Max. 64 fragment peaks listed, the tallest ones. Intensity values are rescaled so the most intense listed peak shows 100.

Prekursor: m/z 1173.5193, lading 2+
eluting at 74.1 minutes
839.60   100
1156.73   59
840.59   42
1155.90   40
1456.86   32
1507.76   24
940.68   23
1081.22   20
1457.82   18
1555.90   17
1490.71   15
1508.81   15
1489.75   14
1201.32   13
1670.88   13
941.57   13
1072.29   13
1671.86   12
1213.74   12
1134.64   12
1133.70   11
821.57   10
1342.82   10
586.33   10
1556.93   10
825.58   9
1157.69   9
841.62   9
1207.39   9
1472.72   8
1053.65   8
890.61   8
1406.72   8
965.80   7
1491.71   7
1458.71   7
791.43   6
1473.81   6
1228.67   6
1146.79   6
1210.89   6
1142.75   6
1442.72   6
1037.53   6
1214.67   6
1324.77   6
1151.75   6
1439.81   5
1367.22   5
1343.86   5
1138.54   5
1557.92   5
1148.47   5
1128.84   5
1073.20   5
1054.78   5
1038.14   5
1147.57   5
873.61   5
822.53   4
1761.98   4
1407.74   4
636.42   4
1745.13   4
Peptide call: GQSGSC[Carbamidomethyl]VDVNEC[Carbamidomethyl]LTPGVC[Propionamide]AHGK, probability 0.70
Explained peaks: 839.60 y8, 840.59 y8 13C, 1456.86 y13, 1507.76 b14, 940.68 y9, 1081.22 y20²⁺, 1457.82 y13 13C, 1555.90 y14, 1490.71 b14-NH3, 1508.81 b14 13C, 1489.75 b14-H2O, 1670.88 y15, 941.57 y9 13C, 1072.29 b20²⁺ or y20-H2O²⁺, 1671.86 y15 13C, 1213.74 y11, 1133.70 b11, 821.57 y8-H2O, 1342.82 y12, 586.33 y5, 1556.93 y14 13C, 1053.65 y10, 890.61 b9, 1406.72 b13, 965.80 y17²⁺, 1491.71 b14-NH3 13C, 791.43 b8, 1037.53 y19²⁺, 1214.67 y11 13C, 1324.77 y12-H2O, 1439.81 y13-NH3, 1343.86 y12 13C, 1054.78 y10 13C, 873.61 b9-NH3, 1407.74 b13 13C

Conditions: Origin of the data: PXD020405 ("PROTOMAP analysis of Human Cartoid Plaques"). Sample origin: Homo sapiens. The sample: material: carotid atherosclerotic plaque tissue; clinical group: carotid atherosclerosis; method: SDS-PAGE in-gel tryptic digest, label-free LC-MS/MS; fraction: gel band 1. The protease used was trypsin. Which fragmentation method? CID. Low-resolution MS/MS; allow 0.5 m/z on fragment masses.